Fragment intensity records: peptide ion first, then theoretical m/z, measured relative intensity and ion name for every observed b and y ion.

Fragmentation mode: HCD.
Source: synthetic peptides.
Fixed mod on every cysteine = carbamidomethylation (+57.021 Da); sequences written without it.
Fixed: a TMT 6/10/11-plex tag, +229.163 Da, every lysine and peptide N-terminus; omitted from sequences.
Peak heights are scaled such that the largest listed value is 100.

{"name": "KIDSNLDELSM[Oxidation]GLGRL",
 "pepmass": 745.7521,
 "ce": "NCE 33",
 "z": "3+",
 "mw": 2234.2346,
 "peak_mz": [288.203,294.218,345.224,350.760,408.273,451.789,458.309,508.811,515.330,565.353,587.428,622.866,662.365,687.387,700.512,743.930,749.397,787.445,860.963,862.482,889.474,974.527,991.524,1016.614,1106.551,1420.710],
 "height": [1,10,5,7,100,6,2,29,10,16,4,63,3,88,1,19,9,7,1,5,2,1,5,2,2,2],
 "label": ["y2","b1^2","y3","b2^2","b3^2","b4^2","y4","b5^2","y5","b6^2","b1","b7^2","y6","b8^2","b2","b9^2","y7","b10^2","b11^2","y8","b12^2","b14^2","y9","b5","y10","y13"]}

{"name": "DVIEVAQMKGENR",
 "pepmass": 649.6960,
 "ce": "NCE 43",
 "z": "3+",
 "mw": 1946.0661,
 "peak_mz": [175.119,289.162,345.197,418.204,444.266,475.226,557.350,631.348,686.392,785.461,832.484,856.498,963.524,984.556,1091.583,1162.620,1261.688],
 "height": [26,26,100,2,66,8,44,3,66,18,2,11,3,5,3,6,2],
 "label": ["y1","y2","b1","y3","b2","y4","b3","y9^2","b4","b5","y5","b6","y6","b7","y7","y8","y9"]}

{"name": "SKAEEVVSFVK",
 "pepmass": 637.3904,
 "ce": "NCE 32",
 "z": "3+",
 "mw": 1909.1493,
 "peak_mz": [317.202,337.734,373.252,376.276,437.774,475.344,502.295,551.829,601.363,622.413,644.879,674.460,709.445,718.414,745.497,767.948,797.484,808.513,874.540,907.581,1003.582,1036.624,1102.651,1165.667,1201.719,1236.704,1288.751,1435.820,1534.888],
 "height": [1,5,6,37,27,33,85,100,91,28,54,1,88,14,1,13,3,37,3,13,8,9,8,2,5,3,3,2,1],
 "label": ["b1","b2^2","b3^2","y1","b4^2","y2","b5^2","b6^2","b7^2","y3","b8^2","b2","y4","b9^2","b3","b10^2","y10^2","y5","b4","y6","b5","y7","b6","y8","b7","y9","b8","b9","b10"]}

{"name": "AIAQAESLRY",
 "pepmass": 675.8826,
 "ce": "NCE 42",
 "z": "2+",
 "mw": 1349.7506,
 "peak_mz": [182.081,301.207,338.182,414.291,451.266,469.241,485.328,538.298,613.387,667.341,684.424,738.378,813.467,866.437,900.499,937.474,1050.558],
 "height": [3,100,10,59,5,2,53,30,75,4,41,10,30,7,20,19,13],
 "label": ["y1","b1","y2","b2","y3","y8^2","b3","y4","b4","y5","b5","y6","b6","y7","b7","y8","y9"]}

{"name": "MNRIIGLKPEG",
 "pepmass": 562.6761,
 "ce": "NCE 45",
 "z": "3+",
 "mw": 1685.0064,
 "peak_mz": [205.082,302.135,316.181,330.200,361.211,372.723,429.265,457.776,475.254,514.318,606.387,631.355,659.393,663.409,744.439,772.477,829.498,857.523,914.544,942.582,1027.628,1055.666],
 "height": [14,100,52,2,56,4,2,14,29,11,5,12,20,4,5,3,16,4,7,4,14,3],
 "label": ["y2","y3","b3^2","y4^2","b1","b4^2","b5^2","b6^2","b2","b7^2","y9^2","b3","y4","y10^2","b4","y5","y6","b5","b6","y7","b7","y8"]}

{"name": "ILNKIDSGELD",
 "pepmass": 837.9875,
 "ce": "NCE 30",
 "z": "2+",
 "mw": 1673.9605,
 "peak_mz": [247.129,343.254,456.338,520.865,570.381,578.379,621.895,650.405,714.927,771.469,927.639,1040.723,1219.637,1332.721],
 "height": [2,14,6,11,3,100,8,6,60,46,1,1,2,4],
 "label": ["y2","b1","b2","b5^2","b3","b6^2","b7^2","b8^2","b9^2","b10^2","b4","b5","y9","y10"]}

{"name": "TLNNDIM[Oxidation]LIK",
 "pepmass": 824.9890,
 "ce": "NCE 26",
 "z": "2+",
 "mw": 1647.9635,
 "peak_mz": [331.218,376.276,444.302,489.360,558.345,602.444,672.388,749.479,787.415,862.563,900.499,977.590,1091.633,1160.618,1205.676,1273.702],
 "height": [22,100,22,26,11,12,9,9,63,27,15,6,4,10,8,18],
 "label": ["b1","y1","b2","y2","b3","y3","b4","y4","b5","y5","b6","y6","y7","b8","y8","b9"]}